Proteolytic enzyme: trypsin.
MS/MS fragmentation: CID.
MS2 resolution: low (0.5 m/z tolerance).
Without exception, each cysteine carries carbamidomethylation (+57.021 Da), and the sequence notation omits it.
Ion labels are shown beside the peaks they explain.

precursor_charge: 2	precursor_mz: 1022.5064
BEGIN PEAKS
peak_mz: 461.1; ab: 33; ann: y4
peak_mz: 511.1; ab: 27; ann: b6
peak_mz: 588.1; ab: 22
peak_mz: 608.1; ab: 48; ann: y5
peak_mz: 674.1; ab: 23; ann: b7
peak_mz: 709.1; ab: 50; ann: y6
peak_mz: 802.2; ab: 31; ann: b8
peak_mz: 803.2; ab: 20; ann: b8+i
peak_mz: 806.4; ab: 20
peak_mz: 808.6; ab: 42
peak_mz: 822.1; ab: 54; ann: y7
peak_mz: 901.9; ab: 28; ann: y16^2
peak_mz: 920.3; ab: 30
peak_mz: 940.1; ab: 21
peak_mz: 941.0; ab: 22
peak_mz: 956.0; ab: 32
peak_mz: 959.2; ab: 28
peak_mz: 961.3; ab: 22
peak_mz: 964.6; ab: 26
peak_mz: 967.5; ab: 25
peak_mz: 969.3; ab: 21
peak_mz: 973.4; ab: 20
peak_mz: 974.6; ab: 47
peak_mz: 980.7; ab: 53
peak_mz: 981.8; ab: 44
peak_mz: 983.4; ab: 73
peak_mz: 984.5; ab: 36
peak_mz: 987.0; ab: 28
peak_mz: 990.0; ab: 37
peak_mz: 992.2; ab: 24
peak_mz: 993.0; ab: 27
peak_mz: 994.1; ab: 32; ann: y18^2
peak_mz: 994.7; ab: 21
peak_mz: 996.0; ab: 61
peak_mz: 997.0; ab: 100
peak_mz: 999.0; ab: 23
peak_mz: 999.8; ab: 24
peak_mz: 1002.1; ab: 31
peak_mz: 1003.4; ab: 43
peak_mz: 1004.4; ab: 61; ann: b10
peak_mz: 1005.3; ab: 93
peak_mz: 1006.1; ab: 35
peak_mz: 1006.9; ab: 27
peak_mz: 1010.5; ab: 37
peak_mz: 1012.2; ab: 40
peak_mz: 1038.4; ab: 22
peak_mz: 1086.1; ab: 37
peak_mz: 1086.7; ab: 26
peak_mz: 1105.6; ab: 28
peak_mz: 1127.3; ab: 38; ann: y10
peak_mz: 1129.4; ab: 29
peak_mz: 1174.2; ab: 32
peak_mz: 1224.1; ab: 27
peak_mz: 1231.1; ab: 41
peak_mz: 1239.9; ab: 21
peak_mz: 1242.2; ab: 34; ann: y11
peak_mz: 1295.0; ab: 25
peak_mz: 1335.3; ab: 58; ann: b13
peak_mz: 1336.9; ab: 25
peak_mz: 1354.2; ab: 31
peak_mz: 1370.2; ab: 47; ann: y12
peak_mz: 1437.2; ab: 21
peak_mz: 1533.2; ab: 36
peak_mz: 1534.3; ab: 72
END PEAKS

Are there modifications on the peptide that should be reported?
No modifications to list.

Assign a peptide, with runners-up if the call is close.
GALVGLYQDSSMLTFEGQK
Confidence: 99%

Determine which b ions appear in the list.
b6, b7, b8, b10 and b13.

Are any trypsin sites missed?
No.

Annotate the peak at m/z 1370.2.
The ion observed at m/z 1370.2 is y12. It represents the last 12 residues (QDSSMLTFEGQK), charge 1+.

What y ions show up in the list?
y4, y5, y6, y7, y10, y11, y12, y16 and y18.